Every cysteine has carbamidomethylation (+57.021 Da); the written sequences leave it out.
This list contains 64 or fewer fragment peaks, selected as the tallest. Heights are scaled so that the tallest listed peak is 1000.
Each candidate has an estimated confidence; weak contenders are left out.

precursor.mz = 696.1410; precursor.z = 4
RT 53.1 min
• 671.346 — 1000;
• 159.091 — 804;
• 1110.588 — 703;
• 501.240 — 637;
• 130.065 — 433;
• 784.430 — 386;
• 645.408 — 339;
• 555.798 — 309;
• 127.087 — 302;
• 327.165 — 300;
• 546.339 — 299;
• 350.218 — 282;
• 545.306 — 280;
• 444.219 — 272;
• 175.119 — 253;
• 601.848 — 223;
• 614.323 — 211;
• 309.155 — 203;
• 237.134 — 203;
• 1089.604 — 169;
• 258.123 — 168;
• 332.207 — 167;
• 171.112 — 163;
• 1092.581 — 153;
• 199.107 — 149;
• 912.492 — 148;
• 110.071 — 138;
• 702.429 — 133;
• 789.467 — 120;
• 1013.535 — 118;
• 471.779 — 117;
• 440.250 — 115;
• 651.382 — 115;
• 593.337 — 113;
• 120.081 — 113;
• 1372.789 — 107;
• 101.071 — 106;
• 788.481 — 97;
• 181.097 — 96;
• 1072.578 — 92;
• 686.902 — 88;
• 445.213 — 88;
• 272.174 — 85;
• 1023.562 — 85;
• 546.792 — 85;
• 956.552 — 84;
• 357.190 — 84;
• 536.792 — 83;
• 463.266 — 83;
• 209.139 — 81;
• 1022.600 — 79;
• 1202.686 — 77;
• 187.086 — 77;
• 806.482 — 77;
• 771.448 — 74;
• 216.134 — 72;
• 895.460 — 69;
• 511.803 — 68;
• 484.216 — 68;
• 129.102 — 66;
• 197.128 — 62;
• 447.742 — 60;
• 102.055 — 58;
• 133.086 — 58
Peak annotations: 101.07 [immonium Q]; 102.06 [immonium E]; 110.07 [immonium H]; 159.09 [immonium W]; 171.11 [int. VA]; 175.12 [y1]; 181.10 [int. PT-H2O]; 197.13 [int. PV]; 199.11 [int. PT]; 209.14 [a2]; 237.13 [b2]; 258.12 [int. AW]; 309.16 [int. PTQ-H2O]; 327.17 [int. PTQ]; 332.21 [b3-H2O]; 350.22 [b3]; 357.19 [int. VAW]; 440.25 [int. LPTQ]; 444.22 [y4]; 447.74 [y9-H2O^2]; 471.78 [b9-H2O^2]; 484.22 [y5-NH3]; 501.24 [y5]; 536.79 [b10-NH3^2]; 545.31 [b10^2]; 546.34 [b5]; 546.79 [y11-H2O^2]; 555.80 [y11^2]; 593.34 [b11-NH3^2]; 601.85 [b11^2]; 614.32 [y6]; 645.41 [b6]; 651.38 [b12^2]; 671.35 [y7]; 686.90 [b13^2]; 702.43 [b7]; 771.45 [b8-H2O]; 784.43 [y8]; 789.47 [b8]; 895.46 [y9-NH3]; 912.49 [y9]; 1013.54 [y10]; 1072.58 [b10-NH3]; 1089.60 [b10]; 1092.58 [y11-H2O]; 1110.59 [y11]; 1202.69 [b11]; 1372.79 [b13]
Likeliest peptide: HVLPVVGSK[+43.0058]ELVAWLPTQLGLGPGDR (prob. 0.85)
Modifications: carbamylation on K9; Chemical formula: C127H205N35O35; Calculated mass: 2780.5337 Da; Precursor mass error: +0.4 ppm; Matched intensity: 84%; Bond coverage: 19 of 25; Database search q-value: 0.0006; From protein: Aminotransferase (SCO5136, Q9F334); Protein positions: 89-114; Organism: Streptomyces coelicolor

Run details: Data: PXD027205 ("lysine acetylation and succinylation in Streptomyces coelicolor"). The biological material was derived from Streptomyces coelicolor. Mycelium from TSB with 50 mM glucose was lysed in urea buffer with deacetylase inhibitors, TCA-precipitated and trypsin-digested. Acetyl- or succinyl-lysine peptides were enriched with antibody beads and run by nanoLC-MS/MS, data-dependent top 20, on a Q Exactive Orbitrap. Sample conditions: strain: M145; material: mycelium cells; medium: TSB with 50 mM glucose; time: log phase, 2 days. Protease used: trypsin. Spectra from Q Exactive HF-X, fragmentation method HCD.